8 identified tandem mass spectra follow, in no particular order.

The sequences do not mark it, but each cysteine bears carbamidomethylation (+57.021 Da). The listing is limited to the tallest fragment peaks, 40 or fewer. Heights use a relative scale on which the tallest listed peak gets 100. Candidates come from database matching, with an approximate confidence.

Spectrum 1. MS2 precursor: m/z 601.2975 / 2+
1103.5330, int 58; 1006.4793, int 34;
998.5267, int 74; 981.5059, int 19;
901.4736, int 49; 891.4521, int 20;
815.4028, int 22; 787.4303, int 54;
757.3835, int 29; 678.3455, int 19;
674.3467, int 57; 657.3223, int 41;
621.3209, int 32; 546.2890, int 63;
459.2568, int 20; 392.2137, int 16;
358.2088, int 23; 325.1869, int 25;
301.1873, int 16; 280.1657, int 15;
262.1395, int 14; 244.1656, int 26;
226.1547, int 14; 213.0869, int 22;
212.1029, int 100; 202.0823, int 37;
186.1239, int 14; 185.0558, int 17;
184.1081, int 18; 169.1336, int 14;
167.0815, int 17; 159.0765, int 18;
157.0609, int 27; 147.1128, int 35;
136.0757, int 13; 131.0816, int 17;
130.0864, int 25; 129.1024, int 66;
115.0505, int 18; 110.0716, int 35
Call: SAVEHGPVYDK [99%]
Ion assignments: 147.11 y1+ | 262.14 y2+ | 621.32 y5+ | 678.35 y6+ | 815.40 y7+ | 159.08 b2+ | 129.10 y1-H2O+ | 130.09 y1-NH3+ | 131.08 a2+ | 110.07 Imm-H | 136.08 Imm-Y

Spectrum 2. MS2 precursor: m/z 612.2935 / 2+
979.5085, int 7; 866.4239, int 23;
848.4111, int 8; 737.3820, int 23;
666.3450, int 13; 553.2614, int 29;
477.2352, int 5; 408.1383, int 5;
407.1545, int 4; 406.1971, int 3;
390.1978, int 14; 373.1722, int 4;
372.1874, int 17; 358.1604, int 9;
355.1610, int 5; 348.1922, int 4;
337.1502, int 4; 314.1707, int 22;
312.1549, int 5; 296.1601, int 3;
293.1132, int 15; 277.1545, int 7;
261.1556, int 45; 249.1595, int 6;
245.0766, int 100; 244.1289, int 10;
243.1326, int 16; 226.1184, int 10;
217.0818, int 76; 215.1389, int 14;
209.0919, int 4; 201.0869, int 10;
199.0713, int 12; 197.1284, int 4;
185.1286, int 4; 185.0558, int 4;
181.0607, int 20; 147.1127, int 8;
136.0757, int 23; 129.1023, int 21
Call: DEIEALYENK [99%]
Ion assignments: 147.11 y1+ | 261.16 y2+ | 390.20 y3+ | 553.26 y4+ | 666.35 y5+ | 737.38 y6+ | 866.42 y7+ | 979.51 y8+ | 245.08 b2+ | 358.16 b3+ | 129.10 y1-H2O+ | 244.13 y2-NH3+ | 372.19 y3-H2O+ | 373.17 y3-NH3+ | 848.41 y7-H2O+ | 217.08 a2+ | 185.13 AL internal | 201.09 EA internal | 215.14 EI-CO internal | 243.13 EI internal | 249.16 LY-CO internal | 277.15 LY internal | 293.11 YE internal | 296.16 IEA-H2O internal | 314.17 IEA internal | 348.19 ALY internal | 406.20 LYE internal | 407.15 YEN internal | 477.24 EALY internal | 136.08 Imm-Y

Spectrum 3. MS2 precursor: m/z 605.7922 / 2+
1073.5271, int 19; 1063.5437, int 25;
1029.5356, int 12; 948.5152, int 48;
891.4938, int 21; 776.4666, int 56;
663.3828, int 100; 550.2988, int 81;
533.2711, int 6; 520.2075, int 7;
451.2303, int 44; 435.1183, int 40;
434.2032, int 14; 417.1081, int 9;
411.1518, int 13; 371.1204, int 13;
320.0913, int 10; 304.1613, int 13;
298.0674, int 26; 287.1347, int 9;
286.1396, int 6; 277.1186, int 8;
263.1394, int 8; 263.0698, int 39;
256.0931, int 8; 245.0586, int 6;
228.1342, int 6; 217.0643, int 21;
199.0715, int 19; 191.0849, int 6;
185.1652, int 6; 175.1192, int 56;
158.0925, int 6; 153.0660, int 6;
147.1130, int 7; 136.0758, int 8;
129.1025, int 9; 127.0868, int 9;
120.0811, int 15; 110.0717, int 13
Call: M(ox)DGDIIVFER [99%]
Ion assignments: 175.12 y1+ | 304.16 y2+ | 451.23 y3+ | 550.30 y4+ | 663.38 y5+ | 776.47 y6+ | 891.49 y7+ | 948.52 y8+ | 1063.54 y9+ | 263.07 b2+ | 320.09 b3+ | 435.12 b4+ | 158.09 y1-NH3+ | 287.13 y2-NH3+ | 434.20 y3-NH3+ | 533.27 y4-NH3+ | 199.07 b2-CH4SO+ | 245.06 b2-H2O+ | 256.09 b3-CH4SO+ | 371.12 b4-CH4SO+ | 417.11 b4-H2O+ | 277.12 FE internal | 286.14 GDI internal | 120.08 Imm-F

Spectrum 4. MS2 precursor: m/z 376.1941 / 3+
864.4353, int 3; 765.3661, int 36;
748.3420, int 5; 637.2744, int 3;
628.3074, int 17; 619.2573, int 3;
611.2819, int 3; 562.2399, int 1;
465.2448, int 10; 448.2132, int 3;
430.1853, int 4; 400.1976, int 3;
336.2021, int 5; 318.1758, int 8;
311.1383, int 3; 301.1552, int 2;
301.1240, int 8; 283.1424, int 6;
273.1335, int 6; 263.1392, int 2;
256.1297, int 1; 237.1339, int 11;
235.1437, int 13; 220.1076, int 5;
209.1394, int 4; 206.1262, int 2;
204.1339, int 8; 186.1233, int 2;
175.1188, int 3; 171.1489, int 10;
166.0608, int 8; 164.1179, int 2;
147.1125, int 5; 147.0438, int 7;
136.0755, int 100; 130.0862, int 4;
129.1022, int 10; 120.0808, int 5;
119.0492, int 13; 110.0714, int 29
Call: YVVHYFNGK [99%]
Ion assignments: 147.11 y1+ | 204.13 y2+ | 318.18 y3+ | 465.24 y4+ | 628.31 y5+ | 765.37 y6+ | 864.44 y7+ | 263.14 b2+ | 129.10 y1-H2O+ | 130.09 y1-NH3+ | 186.12 y2-H2O+ | 448.21 y4-NH3+ | 611.28 y5-NH3+ | 748.34 y6-NH3+ | 235.14 a2+ | 209.14 VH-CO internal | 237.13 VH internal | 283.14 YF-CO internal | 311.14 YF internal | 336.20 VVH internal | 400.20 VHY internal | 562.24 HYFN internal | 110.07 Imm-H | 120.08 Imm-F | 136.08 Imm-Y

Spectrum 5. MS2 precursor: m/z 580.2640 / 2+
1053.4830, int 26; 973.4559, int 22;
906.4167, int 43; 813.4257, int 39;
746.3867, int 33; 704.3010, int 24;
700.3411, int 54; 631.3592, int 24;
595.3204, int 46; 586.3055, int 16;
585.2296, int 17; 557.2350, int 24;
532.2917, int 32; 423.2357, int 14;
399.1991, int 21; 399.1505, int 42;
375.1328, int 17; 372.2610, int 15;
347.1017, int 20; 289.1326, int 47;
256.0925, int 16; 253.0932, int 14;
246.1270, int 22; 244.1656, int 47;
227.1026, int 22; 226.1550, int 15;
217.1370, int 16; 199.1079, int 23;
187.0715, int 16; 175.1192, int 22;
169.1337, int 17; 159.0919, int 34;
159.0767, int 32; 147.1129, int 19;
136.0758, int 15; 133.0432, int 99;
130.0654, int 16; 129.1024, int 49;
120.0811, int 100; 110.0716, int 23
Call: DACLNYFTR [99%]
Ion assignments: 175.12 y1+ | 423.24 y3+ | 700.34 y5+ | 813.43 y6+ | 973.46 y7+ | 187.07 b2+ | 347.10 b3+ | 159.08 a2+ | 120.08 Imm-F | 133.04 Imm-C(cam) | 136.08 Imm-Y

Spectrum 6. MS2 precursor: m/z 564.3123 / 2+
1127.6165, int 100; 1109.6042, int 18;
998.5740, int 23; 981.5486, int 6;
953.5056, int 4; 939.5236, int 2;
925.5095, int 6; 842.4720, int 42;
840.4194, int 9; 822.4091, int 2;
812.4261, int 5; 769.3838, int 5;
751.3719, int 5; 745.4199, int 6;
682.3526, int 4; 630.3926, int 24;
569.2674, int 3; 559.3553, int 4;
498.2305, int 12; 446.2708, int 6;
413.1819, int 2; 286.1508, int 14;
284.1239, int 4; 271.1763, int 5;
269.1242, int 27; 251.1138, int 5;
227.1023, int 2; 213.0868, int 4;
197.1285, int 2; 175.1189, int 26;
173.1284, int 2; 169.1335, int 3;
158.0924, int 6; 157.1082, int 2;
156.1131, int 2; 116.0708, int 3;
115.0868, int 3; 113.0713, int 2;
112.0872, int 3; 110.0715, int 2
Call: ERPDAISALR [99%]
Ion assignments: 175.12 y1+ | 446.27 y4+ | 559.36 y5+ | 630.39 y6+ | 745.42 y7+ | 842.47 y8+ | 998.57 y9+ | 286.15 b2+ | 498.23 b4+ | 569.27 b5+ | 682.35 b6+ | 769.38 b7+ | 840.42 b8+ | 953.51 b9+ | 157.11 y1-H2O+ | 158.09 y1-NH3+ | 271.18 y2-NH3+ | 981.55 y9-NH3+ | 269.12 b2-NH3+ | 751.37 b7-H2O+ | 822.41 b8-H2O+ | 812.43 a8+ | 925.51 a9+ | 1127.62 precursor+ | 213.09 PD internal | 284.12 PDA internal | 112.09 Imm-R-NH3

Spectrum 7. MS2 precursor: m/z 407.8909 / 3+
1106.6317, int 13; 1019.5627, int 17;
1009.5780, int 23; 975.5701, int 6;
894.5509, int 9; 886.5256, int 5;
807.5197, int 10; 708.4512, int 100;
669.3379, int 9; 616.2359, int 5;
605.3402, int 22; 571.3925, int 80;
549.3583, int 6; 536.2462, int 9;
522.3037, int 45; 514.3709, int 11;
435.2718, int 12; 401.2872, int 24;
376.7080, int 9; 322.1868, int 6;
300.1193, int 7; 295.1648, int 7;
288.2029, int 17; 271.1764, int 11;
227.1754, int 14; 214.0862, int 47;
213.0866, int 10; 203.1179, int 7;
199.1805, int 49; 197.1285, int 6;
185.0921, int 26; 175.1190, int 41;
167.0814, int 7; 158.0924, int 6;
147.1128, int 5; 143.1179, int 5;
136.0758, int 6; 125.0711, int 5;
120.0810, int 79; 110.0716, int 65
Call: DPDSVHGILLR [99%]
Ion assignments: 175.12 y1+ | 288.20 y2+ | 401.29 y3+ | 514.37 y4+ | 571.39 y5+ | 708.45 y6+ | 807.52 y7+ | 894.55 y8+ | 1009.58 y9+ | 1106.63 y10+ | 213.09 b2+ | 158.09 y1-NH3+ | 271.18 y2-NH3+ | 185.09 a2+ | 300.12 a3+ | 199.18 IL-CO internal | 227.18 IL internal | 536.25 PDSVH internal | 110.07 Imm-H

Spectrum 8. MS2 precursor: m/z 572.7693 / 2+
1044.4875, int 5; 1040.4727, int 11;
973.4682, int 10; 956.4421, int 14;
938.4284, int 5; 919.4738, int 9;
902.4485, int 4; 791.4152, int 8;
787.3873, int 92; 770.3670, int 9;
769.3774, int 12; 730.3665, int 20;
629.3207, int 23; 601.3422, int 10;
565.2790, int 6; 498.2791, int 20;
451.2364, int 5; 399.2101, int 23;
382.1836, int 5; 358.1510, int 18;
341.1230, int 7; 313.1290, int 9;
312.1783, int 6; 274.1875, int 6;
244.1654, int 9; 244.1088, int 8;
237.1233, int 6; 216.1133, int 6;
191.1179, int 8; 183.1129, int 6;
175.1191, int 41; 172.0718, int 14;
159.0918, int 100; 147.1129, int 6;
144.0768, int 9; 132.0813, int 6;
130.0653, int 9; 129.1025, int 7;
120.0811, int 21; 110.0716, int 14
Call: NGWGTMVSHR [99%]
Ion assignments: 175.12 y1+ | 312.18 y2+ | 399.21 y3+ | 498.28 y4+ | 629.32 y5+ | 730.37 y6+ | 787.39 y7+ | 973.47 y8+ | 172.07 b2+ | 358.15 b3+ | 382.18 y3-NH3+ | 769.38 y7-H2O+ | 770.37 y7-NH3+ | 956.44 y8-NH3+ | 341.12 b3-NH3+ | 144.08 a2+ | 216.11 GW-CO internal | 244.11 GW internal | 110.07 Imm-H | 159.09 Imm-W

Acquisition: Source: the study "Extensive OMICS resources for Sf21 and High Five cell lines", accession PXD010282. The study's record names Spodoptera frugiperda and Trichoplusia ni. Digestion: trypsin. Note that fragments of known charge are reported as if singly charged.